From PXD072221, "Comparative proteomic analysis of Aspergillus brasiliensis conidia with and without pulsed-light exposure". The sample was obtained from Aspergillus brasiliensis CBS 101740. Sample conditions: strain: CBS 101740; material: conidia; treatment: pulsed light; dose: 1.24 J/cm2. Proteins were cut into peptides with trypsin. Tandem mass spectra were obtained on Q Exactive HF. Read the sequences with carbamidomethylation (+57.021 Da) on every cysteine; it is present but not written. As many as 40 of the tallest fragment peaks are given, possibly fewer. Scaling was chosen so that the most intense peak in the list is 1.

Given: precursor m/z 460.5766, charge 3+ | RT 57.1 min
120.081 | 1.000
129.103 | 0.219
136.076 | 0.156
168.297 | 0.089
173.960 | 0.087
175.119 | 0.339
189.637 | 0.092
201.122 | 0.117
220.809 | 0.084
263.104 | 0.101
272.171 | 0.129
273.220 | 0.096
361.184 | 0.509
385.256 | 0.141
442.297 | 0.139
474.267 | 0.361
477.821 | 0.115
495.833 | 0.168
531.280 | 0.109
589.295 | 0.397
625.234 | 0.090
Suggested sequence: SDKLSLFDLGER (0.90)
Modified residues: none
Chemical formula: C60H98N16O21
Mass error: -0.9 ppm
Explained intensity: 65%
Bond coverage: 5 of 11
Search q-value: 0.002
Protein: Dolichyl-diphosphooligosaccharide--protein glycosyltransferase subunit WBP1 (ASPBRDRAFT_54336, A0A1L9ULH1)
Species: Aspergillus brasiliensis
Neutral mass: 1378.708 Da
Order not shown by the fragments: S1-S5, L6-F7, G10-E11
Matched peaks:
* 175.12 = y1
* 361.18 = y3
* 474.27 = y4
* 589.30 = y5
* 531.28 = b5
* 201.12 = internal LS
* 263.10 = internal FD
* 120.08 = F immonium